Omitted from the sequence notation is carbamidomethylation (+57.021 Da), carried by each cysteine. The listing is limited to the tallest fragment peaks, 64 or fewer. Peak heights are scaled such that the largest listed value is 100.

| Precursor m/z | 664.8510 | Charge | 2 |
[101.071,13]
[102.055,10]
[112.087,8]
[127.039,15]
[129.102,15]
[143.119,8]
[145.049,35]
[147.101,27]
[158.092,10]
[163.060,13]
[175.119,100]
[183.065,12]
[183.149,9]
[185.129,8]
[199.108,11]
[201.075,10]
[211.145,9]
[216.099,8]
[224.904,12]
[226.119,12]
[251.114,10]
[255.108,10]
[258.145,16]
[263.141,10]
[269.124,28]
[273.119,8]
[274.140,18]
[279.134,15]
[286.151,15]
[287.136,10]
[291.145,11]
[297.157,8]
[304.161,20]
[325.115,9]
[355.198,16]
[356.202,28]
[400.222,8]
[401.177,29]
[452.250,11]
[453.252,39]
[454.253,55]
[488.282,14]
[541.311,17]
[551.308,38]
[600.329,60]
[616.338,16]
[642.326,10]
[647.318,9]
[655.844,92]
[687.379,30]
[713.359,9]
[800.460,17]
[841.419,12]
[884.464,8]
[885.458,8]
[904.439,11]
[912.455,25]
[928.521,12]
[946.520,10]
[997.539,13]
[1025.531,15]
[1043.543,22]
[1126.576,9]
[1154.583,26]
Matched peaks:
- 101.07: imm Q
- 102.06: a1
- 112.09: imm R-NH3
- 158.09: y1-NH3
- 175.12: y1
- 185.13: int. LA
- 269.12: b2-NH3
- 286.15: b2
- 287.14: y2-NH3
- 304.16: y2
- 400.22: y3-NH3
- 401.18: b3
- 488.28: y4
- 600.33: y10++
- 616.34: y5
- 642.33: b5
- 655.84: precursor-H2O++
- 687.38: y6
- 713.36: b6
- 800.46: y7
- 841.42: b7
- 884.46: a8
- 912.46: b8
- 928.52: y8
- 997.54: a9
- 1025.53: b9
- 1043.54: y9
- 1154.58: b10
Suggested sequence: ERDQLAQALER (99%)
Calculated mass: 1327.6844 Da | Error: +2.3 ppm | Bonds covered: 10 of 10 | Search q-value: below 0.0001 | Observed mass: 1327.687 Da | Order not shown by the fragments: none

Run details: The origin of the sample is Chlamydomonas reinhardtii. Sample conditions: strain: 21gr (CC-1690, mt+); genotype: wild type; material: cilia. For digestion, trypsin was used. The measurements used Q Exactive HF as the mass spectrometer and HCD for fragmentation.